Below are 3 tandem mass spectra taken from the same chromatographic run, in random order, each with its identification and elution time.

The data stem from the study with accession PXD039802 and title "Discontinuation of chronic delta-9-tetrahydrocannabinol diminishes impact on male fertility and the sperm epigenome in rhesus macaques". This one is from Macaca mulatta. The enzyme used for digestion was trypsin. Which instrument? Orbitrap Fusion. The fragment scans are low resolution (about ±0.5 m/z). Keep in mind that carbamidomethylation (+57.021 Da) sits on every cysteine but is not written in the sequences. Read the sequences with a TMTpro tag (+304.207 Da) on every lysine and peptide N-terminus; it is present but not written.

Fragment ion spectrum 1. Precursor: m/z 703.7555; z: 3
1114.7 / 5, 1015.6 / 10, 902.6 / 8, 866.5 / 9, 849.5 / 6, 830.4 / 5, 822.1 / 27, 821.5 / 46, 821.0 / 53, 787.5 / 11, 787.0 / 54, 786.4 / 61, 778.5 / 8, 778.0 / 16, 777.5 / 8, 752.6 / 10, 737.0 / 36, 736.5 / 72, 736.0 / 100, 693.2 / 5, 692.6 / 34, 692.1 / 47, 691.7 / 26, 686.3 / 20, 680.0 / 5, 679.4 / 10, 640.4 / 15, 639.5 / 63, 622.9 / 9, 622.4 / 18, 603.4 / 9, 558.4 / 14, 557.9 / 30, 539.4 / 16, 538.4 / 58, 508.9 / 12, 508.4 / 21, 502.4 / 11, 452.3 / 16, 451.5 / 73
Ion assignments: {"y1 +K": 451.5, "y2 +S": 538.4, "y3 +T": 639.5, "y4 +L": 752.6, "y5 +N": 866.5, "b3 +SPN": 603.4, "b6 +SIV": 902.6, "b7 +I": 1015.6, "b7++": 508.4, "b8 +V": 1114.7, "b8++": 557.9, "b10++ +EN": 679.4, "b11++ +L": 736.0, "b12++ +T": 786.4, "b13++ +S": 830.4, "y5-NH3": 849.5, "b12-H2O++": 777.5, "b13-H2O++": 821.0, "b9++ or y3-NH3": 622.4, "y1 13C": 452.3, "y2 13C": 539.4, "y3 13C": 640.4}
Sequence: SPNSIVIVENLTSK 99%
RT: 92.6 min

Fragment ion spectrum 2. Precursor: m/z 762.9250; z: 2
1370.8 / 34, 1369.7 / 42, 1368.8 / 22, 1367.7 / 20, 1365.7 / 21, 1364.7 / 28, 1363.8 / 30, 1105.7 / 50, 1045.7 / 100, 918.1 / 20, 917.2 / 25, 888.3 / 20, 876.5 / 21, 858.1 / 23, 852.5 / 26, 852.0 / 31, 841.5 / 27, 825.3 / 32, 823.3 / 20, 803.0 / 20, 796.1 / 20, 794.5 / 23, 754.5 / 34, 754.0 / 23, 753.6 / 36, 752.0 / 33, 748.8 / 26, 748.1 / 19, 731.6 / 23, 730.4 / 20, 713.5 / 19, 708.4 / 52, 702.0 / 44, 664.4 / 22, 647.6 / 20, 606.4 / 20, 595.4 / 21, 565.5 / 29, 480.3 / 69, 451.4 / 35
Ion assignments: {"y4": 480.3, "y5 +D": 595.4, "y6 +I": 708.4, "y10": 1105.7, "b3 +DIN": 647.6, "b7": 1045.7, "precursor-H2O++": 753.6}
Sequence: DINGLIDAFSR 95%
RT: 101.7 min

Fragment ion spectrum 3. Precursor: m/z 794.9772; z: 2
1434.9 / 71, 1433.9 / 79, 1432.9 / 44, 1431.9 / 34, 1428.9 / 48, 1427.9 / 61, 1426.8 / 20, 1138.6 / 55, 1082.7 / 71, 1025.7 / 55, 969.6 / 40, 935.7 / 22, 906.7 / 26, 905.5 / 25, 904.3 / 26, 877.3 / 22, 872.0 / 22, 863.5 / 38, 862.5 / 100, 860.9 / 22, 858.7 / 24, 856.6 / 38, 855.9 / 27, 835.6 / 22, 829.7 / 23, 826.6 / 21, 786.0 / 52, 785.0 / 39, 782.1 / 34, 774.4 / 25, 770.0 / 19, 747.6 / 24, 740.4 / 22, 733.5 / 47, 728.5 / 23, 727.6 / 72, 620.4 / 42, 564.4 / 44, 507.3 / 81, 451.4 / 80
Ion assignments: {"y1 +K": 451.4, "y2 +L": 564.4, "y3 +Y": 727.6, "y4 +E": 856.6, "y5 +L": 969.6, "y6 +I": 1082.7, "b2 +SD": 507.3, "b3 +I": 620.4, "b4 +L": 733.5, "b5 +E": 862.5, "b6 +Y": 1025.7, "b7 +L": 1138.6, "precursor-H2O++": 786.0, "y3 13C": 728.5, "b5 13C": 863.5}
Sequence: SDILEYLK 99%
RT: 97.4 min